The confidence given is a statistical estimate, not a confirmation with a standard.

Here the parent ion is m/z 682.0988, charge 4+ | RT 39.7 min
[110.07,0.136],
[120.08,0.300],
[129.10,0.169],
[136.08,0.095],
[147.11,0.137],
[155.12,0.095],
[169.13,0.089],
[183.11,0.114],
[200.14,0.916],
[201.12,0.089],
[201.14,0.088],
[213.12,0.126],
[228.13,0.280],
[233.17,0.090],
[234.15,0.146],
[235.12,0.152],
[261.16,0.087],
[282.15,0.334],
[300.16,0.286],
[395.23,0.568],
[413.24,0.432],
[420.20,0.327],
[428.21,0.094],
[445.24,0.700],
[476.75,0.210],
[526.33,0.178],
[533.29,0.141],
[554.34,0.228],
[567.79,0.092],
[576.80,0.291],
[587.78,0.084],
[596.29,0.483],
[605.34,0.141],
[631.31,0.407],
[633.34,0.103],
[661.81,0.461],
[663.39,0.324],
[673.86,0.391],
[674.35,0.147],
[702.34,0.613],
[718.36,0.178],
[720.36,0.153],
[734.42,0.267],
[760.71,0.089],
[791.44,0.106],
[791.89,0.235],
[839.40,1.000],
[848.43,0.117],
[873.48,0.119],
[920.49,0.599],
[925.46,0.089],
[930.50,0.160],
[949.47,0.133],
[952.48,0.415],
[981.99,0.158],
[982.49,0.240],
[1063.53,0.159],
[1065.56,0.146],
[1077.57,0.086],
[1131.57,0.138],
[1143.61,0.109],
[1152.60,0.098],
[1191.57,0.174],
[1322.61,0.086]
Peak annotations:
605.34  y5
720.36  y6
848.43  y7
949.47  y8
1063.53  y9
567.79  y10(2+)
1191.57  y11
596.29  y11(2+)
1322.61  y12
661.81  y12(2+)
718.36  y13(2+)
791.89  y14(2+)
981.99  y18(2+)
228.13  b2
1143.61  b11
587.78  y11-NH3(2+)
200.14  a2
282.15  int PSP
110.07  immonium H
120.08  immonium F
982.49  y18(2+) M+1
Rank 1: NILSPHTPSPVFLMGANTQDTKNSR, confident, 99%
Elemental formula: C117H189N35O38S
Error: +0.3 ppm
Matched intensity: 33%
Neutral mass: 2724.366 Da

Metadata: Sample conditions: run type: standard. For these spectra the fragmentation method was HCD. The peptides are synthetic standards.